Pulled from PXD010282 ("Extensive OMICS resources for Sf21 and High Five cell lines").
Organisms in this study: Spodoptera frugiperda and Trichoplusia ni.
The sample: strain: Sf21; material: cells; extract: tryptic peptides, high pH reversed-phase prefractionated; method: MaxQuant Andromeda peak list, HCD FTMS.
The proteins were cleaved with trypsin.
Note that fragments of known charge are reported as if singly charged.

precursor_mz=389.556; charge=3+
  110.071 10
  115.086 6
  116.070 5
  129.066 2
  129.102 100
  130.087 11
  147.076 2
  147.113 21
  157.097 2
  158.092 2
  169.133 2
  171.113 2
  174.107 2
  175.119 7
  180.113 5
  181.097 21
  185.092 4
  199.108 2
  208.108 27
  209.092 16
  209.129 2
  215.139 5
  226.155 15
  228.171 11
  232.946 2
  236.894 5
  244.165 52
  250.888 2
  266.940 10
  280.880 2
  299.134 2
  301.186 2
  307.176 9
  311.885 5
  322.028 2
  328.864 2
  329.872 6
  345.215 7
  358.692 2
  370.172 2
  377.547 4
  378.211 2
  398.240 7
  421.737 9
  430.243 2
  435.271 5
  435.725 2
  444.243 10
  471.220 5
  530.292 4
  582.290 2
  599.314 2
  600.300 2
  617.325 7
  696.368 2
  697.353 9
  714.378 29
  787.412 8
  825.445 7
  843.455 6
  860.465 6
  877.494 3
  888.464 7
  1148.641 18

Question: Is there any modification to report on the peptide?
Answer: No modification to report.

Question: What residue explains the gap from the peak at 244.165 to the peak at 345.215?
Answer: The separation is 101.050, consistent with threonine (T) at residue mass 101.048.

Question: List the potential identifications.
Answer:
1) QPVKPSNATPK | 99%

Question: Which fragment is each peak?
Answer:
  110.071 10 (unassigned)
  115.086 6 (unassigned)
  116.070 5 (unassigned)
  129.066 2 (unassigned)
  129.102 100 (y(1)-H2O+)
  130.087 11 (y(1)-NH3+)
  147.076 2 (unassigned)
  147.113 21 (y(1)+)
  157.097 2 (internal PS-CO)
  158.092 2 (unassigned)
  169.133 2 (unassigned)
  171.113 2 (internal TP-CO)
  174.107 2 (unassigned)
  175.119 7 (unassigned)
  180.113 5 (unassigned)
  181.097 21 (internal TP-H2O)
  185.092 4 (internal PS)
  199.108 2 (internal TP)
  208.108 27 (b(2)-H2O+)
  209.092 16 (b(2)-NH3+)
  209.129 2 (unassigned)
  215.139 5 (unassigned)
  226.155 15 (y(2)-H2O+)
  228.171 11 (internal VK)
  232.946 2 (unassigned)
  236.894 5 (unassigned)
  244.165 52 (y(2)+)
  250.888 2 (unassigned)
  266.940 10 (unassigned)
  280.880 2 (unassigned)
  299.134 2 (internal PSN)
  301.186 2 (unassigned)
  307.176 9 (b(3)-H2O+)
  311.885 5 (unassigned)
  322.028 2 (unassigned)
  328.864 2 (unassigned)
  329.872 6 (unassigned)
  345.215 7 (y(3)+)
  358.692 2 (unassigned)
  370.172 2 (internal PSNA)
  377.547 4 (unassigned)
  378.211 2 (unassigned)
  398.240 7 (y(4)-H2O+)
  421.737 9 (y(8)++)
  430.243 2 (unassigned)
  435.271 5 (b(4)-H2O+)
  435.725 2 (unassigned)
  444.243 10 (unassigned)
  471.220 5 (internal PSNAT)
  530.292 4 (y(5)+)
  582.290 2 (unassigned)
  599.314 2 (y(6)-H2O+)
  600.300 2 (y(6)-NH3+)
  617.325 7 (y(6)+)
  696.368 2 (y(7)-H2O+)
  697.353 9 (y(7)-NH3+)
  714.378 29 (y(7)+)
  787.412 8 (unassigned)
  825.445 7 (y(8)-NH3+)
  843.455 6 (unassigned)
  860.465 6 (unassigned)
  877.494 3 (unassigned)
  888.464 7 (unassigned)
  1148.641 18 (unassigned)

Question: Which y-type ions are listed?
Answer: y1, y2, y3, y5, y6, y7 and y8.

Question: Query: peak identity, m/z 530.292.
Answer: You are looking at y(5)+ at m/z 530.292, which corresponds to the last 5 residues (NATPK), charge 1+.

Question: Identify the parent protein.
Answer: Nucleolar protein dao-5 isoform X1 (LOC118281650, A0A9R0DKC0, Spodoptera frugiperda), residues 143 to 153.